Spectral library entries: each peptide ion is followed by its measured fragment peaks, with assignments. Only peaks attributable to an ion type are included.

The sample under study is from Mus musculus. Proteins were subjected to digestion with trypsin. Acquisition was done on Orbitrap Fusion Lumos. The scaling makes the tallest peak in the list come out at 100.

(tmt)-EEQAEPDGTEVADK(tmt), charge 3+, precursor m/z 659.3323
• 102.055 — 4 "imm(E)"
• 185.092 — 2 "int(PD-CO)"
• 213.086 — 10 "int(PD)"
• 230.170 — 8 "tag ion"
• 270.108 — 11 "int(PDG)"
• 359.212 — 3 "b1"
• 371.155 — 4 "int(PDGT)"
• 376.275 — 27 "y1"
• 488.255 — 8 "b2"
• 491.302 — 30 "y2"
• 500.198 — 6 "int(PDGTE)"
• 562.339 — 60 "y3"
• 580.802 — 3 "y9^2"
• 588.318 — 3 "a3"
• 616.313 — 21 "b3"
• 661.407 — 28 "y4"
• 687.350 — 30 "b4"
• 772.440 — 3 "y5-H2O"
• 788.398 — 13 "a5"
• 790.450 — 11 "y5"
• 816.392 — 100 "b5"
• 948.518 — 4 "y7"
• 1028.472 — 8 "b7"
• 1063.545 — 2 "y8"
• 1085.493 — 5 "b8"
• 1160.598 — 5 "y9"
• 1168.530 — 5 "b9-H2O"
• 1186.539 — 2 "b9"
• 1297.572 — 2 "b10-H2O"
• 1315.582 — 6 "b10"
How sure: 99%

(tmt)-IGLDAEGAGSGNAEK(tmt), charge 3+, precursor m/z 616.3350
• 102.055 — 20 "imm(E)"
• 145.061 — 7 "int(GS)"
• 186.087 — 8 "int(NA)"
• 201.087 — 13 "int(AE)"
• 230.170 — 48 "tag ion"
• 343.254 — 12 "b1"
• 376.275 — 100 "y1"
• 400.276 — 13 "b2"
• 487.307 — 14 "y2-H2O"
• 505.318 — 93 "y2"
• 513.359 — 21 "b3"
• 576.355 — 65 "y3"
• 628.386 — 99 "b4"
• 673.372 — 8 "y4-NH3"
• 690.398 — 31 "y4"
• 699.423 — 87 "b5"
• 730.393 — 15 "y5-NH3"
• 747.420 — 47 "y5"
• 800.471 — 12 "a6"
• 828.466 — 52 "b6"
• 834.451 — 20 "y6"
• 867.477 — 10 "b7-H2O"
• 874.446 — 17 "y7-NH3"
• 885.487 — 98 "b7"
• 891.472 — 32 "y7"
• 928.529 — 15 "a8"
• 956.524 — 43 "b8"
• 1013.545 — 26 "b9"
• 1100.577 — 7 "b10"
How sure: 99%

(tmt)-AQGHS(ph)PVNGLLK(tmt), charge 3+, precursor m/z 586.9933
• 110.071 — 23 "imm(H)"
• 230.170 — 100 "tag ion"
• 346.687 — 50 "b5-H3PO4^2"
• 376.276 — 64 "y1"
• 395.214 — 40 "b6-H3PO4^2"
• 395.676 — 25 "b5^2"
• 486.287 — 24 "b3"
• 489.360 — 57 "y2"
• 501.770 — 23 "b8-H3PO4^2"
• 530.280 — 25 "b9-H3PO4^2"
• 659.466 — 38 "y4"
• 692.368 — 37 "b5-H3PO4"
• 773.509 — 62 "y5"
How sure: 99%